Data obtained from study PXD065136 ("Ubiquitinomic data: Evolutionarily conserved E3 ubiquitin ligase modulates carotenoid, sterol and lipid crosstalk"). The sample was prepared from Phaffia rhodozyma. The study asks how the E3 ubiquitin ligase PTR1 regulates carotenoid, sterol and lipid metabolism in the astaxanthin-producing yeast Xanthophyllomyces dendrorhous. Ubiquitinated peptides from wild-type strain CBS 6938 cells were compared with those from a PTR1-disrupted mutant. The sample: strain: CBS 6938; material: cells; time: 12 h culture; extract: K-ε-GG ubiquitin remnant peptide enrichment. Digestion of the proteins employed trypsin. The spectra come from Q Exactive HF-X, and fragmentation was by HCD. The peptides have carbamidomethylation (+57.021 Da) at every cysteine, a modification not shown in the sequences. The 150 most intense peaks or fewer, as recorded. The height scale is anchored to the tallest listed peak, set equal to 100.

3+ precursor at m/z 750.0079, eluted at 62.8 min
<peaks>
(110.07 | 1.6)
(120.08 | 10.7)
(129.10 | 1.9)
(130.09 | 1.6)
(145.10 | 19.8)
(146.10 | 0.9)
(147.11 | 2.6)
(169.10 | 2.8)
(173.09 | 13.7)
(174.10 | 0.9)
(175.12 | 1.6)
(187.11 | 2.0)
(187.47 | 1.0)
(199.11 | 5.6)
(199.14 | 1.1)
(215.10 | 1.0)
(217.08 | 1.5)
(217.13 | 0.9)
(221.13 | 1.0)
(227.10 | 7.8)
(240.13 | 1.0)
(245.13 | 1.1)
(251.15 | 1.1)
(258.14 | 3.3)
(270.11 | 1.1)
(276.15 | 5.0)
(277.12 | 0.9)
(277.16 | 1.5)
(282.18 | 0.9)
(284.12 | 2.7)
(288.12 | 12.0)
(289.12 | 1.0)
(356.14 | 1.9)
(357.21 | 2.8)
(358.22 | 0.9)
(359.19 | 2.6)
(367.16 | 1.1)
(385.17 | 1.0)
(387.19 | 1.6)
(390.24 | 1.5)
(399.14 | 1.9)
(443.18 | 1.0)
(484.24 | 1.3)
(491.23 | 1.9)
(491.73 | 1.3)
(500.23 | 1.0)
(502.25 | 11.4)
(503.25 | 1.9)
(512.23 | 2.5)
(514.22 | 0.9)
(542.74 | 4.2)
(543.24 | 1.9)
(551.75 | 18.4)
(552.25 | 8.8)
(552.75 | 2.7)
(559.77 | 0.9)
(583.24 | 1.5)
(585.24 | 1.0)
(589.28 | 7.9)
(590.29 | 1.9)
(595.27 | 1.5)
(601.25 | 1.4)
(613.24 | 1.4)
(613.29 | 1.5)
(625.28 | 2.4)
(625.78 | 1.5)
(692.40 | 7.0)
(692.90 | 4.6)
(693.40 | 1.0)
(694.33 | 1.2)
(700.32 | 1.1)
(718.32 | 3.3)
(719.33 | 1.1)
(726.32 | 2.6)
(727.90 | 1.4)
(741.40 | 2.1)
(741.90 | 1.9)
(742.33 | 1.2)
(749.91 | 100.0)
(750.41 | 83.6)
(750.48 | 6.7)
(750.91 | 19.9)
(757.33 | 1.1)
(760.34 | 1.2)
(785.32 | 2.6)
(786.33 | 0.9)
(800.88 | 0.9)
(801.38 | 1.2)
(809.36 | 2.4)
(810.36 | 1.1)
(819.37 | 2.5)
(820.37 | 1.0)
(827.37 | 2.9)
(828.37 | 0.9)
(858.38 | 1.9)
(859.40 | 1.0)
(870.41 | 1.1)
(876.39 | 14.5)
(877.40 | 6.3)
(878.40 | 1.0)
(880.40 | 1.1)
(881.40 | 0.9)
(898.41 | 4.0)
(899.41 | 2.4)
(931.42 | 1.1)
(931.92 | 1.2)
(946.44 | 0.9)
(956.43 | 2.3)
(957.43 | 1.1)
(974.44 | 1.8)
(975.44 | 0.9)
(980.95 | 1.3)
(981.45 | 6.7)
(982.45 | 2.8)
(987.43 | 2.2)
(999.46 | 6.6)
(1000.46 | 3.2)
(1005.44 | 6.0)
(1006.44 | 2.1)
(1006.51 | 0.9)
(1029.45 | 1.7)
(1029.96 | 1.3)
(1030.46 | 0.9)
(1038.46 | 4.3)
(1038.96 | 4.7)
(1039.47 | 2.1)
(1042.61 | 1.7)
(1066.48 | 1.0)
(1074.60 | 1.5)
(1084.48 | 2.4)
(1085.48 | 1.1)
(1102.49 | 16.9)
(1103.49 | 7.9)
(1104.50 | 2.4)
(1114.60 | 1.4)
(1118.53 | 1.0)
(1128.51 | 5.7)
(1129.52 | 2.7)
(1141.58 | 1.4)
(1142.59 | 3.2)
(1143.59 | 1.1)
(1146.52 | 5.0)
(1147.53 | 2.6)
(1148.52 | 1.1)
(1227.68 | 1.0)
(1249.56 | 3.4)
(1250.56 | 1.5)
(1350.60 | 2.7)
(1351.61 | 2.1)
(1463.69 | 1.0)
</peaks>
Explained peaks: y1 +K = 147.11 | y2 +E = 276.15 | y4 +PE = 502.25 | y5 +S = 589.28 | y6 +E = 718.32 | y7 +T = 819.37 | y8 +G = 876.39 | y9 +E = 1005.44 | y10 +P = 1102.49 | y10(2+) = 551.75 | y11 +F = 1249.56 | y11(2+) = 625.28 | y12 +T = 1350.60 | y13 +L = 1463.69 | y14(2+) +H = 800.88 | y16(2+) +TC = 931.42 | y17(2+) +V = 980.95 | y18(2+) +D = 1038.46 | b2 +TA = 173.09 | b3 +D = 288.12 | b4 +V = 387.19 | b7 +TCH = 785.32 | b8 +L = 898.41 | b9 +T = 999.46 | b9(2+) = 500.23 | b10 +F = 1146.52 | y1-H2O = 129.10 | y1-NH3 = 130.09 | y2-H2O = 258.14 | y4-H2O = 484.24 | y6-H2O = 700.32 | y8-H2O = 858.38 | y9-H2O = 987.43 | y10-H2O = 1084.48 | y10-H2O(2+) = 542.74 | y18-H2O(2+) = 1029.45 | b3-H2O = 270.11 | b8-H2O = 880.40 | b9-H2O = 981.45 | b9-H2O(2+) = 491.23 | b10-H2O = 1128.51 | b11-H2O(2+) = 613.29 | a2 = 145.10 | a4 = 359.19 | a7 = 757.33 | a8 = 870.41 | a10 = 1118.53 | int. DV-CO = 187.11 | int. PE-CO = 199.11 | int. DV = 215.10 | int. ES = 217.08 | int. FP-CO = 217.13 | int. PE = 227.10 | int. FP = 245.13 | int. HL = 251.15 | int. PEG = 284.12 | int. PEE = 356.14 | int. PEGT = 385.17 | int. TCH = 399.14 | int. ESPE = 443.18 | int. TCHL = 512.23 | int. PEGTE = 514.22 | int. PEGTES = 601.25 | imm H = 110.07 | imm F = 120.08 | a2+i = 146.10 | b2+i = 174.10 | y2+i = 277.16 | b3+i = 289.12 | b9-H2O(2+)+i = 491.73 | y4+i = 503.25 | y10-H2O(2+)+i = 543.24 | y10(2+)+i = 552.25 | y10(2+)+2i = 552.75 | y5+i = 590.29 | y11(2+)+i = 625.78 | y6+i = 719.33 | b7+i = 786.33 | y14(2+)+i = 801.38 | y7+i = 820.37 | y8+i = 877.40 | y8+2i = 878.40 | b8-H2O+i = 881.40 | b8+i = 899.41 | y16(2+)+i = 931.92 | b9-H2O+i = 982.45 | b9+i = 1000.46 | y9+i = 1006.44 | y18-H2O(2+)+i = 1029.96 | y18-H2O(2+)+2i = 1030.46 | y18(2+)+i = 1038.96 | y18(2+)+2i = 1039.47 | y10-H2O+i = 1085.48 | y10+i = 1103.49 | y10+2i = 1104.50 | b10-H2O+i = 1129.52 | b10+i = 1147.53 | b10+2i = 1148.52 | y11+i = 1250.56 | y12+i = 1351.61
Proposed peptides:
- TADVTCHLTFPEGTESPEEK, probability 0.99
Precursor error: +0.8 ppm
Backbone bonds with an ion: 16 of 19
Protein match: Elongation factor Tu (A0A0F7SMP1)
Species: Phaffia rhodozyma
Neutral mass: 2247.002 Da